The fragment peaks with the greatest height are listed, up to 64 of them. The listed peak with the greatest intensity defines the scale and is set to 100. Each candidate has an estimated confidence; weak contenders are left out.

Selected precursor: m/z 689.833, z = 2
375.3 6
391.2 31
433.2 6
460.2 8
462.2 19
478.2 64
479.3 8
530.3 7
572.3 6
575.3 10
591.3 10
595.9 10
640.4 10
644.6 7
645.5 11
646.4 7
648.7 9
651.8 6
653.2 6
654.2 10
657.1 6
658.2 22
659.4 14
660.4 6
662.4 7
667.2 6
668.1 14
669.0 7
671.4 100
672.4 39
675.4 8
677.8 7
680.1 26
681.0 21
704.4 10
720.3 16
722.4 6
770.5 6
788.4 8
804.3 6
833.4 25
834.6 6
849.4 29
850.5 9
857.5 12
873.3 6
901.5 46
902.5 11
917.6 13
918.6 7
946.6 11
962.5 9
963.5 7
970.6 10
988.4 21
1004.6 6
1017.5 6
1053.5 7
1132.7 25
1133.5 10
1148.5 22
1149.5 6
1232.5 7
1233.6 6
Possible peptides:
* VMDALEEISPM[+15.9949]K	0.95
Modifications: oxidation on M11; Cleavages seen: 9 of 11; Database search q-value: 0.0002; Source protein: Alanine--glyoxylate aminotransferase family protein (JK351_16705, A0A8T5C449); Location: 340-351; Order not fixed by the main ion series: D3-A4, P10-M11
Fragment assignments:
391.2,y3
478.2,y4
591.3,y5
720.3,y6
849.4,y7
962.5,y8
1148.5,y10
640.4,y11^2
530.3,b5
788.4,b7
901.5,b8
988.4,b9
1232.5,b11
460.2,y4-H2O
479.3,y4 13C
850.5,y7 13C
902.5,b8 13C
963.5,y8 13C
1149.5,y10 13C
1233.6,b11 13C

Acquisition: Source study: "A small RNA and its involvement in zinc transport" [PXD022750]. Sample from Haloferax volcanii. The study characterises the small RNA s479 of the halophilic archaeon Haloferax volcanii by comparing a s479 deletion strain with the wild type. Triplicate cultures of each strain were split into cytosolic and membrane fractions, and each fraction was analysed by label-free GeLC-MS/MS to find proteins under s479 control. Sample conditions: strain: H66; genotype: wild type; material: cells; extract: cytosolic fraction; medium: Hv-Ca medium with uracil; time: exponential phase (OD650 0.6-0.74). Protease: trypsin. Instrument used: LTQ Orbitrap Velos. Fragmentation used: CID. Fragment tolerance: 0.5 m/z.